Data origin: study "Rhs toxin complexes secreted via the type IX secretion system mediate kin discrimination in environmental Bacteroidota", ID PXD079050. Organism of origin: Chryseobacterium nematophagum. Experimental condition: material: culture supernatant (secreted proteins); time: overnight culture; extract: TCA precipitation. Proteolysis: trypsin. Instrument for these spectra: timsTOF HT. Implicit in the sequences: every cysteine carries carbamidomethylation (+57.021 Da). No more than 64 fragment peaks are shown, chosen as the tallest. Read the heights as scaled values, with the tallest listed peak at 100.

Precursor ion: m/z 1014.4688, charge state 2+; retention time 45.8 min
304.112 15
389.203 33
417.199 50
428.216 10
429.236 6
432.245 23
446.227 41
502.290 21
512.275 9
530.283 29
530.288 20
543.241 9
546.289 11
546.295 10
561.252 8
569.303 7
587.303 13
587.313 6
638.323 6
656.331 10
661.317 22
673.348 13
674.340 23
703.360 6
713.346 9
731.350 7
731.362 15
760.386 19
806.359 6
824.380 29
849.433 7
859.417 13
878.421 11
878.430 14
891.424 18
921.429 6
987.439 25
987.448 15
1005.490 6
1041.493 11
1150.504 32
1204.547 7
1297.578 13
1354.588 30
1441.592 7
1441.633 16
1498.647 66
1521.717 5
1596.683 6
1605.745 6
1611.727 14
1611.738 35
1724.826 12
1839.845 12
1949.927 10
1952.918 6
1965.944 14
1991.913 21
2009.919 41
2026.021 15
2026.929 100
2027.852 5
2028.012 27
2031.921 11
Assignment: TSDILGSGFYYYDNPTSK
How sure: 99%
Error: +3.5 ppm
Cleavages seen: 13 of 17
Species: Chryseobacterium nematophagum
Neutral mass: 2026.923 Da
Stretches of unproven order: T1-S2, P15-K18
Assignments: {"b3": 304.112, "a4": 389.203, "b4": 417.199, "internal SDIL": 429.236, "y4": 432.245, "a5": 502.290, "b5-H2O": 512.275, "b5": 530.283, "y5": 546.289, "b6-H2O": 569.303, "b6": 587.303, "b7-H2O": 656.331, "y6": 661.317, "b7": 674.340, "a8": 703.360, "b8-H2O": 713.346, "b8": 731.362, "y14++": 806.359, "y7": 824.380, "b9": 878.421, "y8": 987.439, "b10": 1041.493, "y9": 1150.504, "b11": 1204.547, "y10": 1297.578, "y11": 1354.588, "y12": 1441.633, "y13": 1498.647, "b14": 1596.683, "y14": 1611.738, "y15": 1724.826, "y16": 1839.845}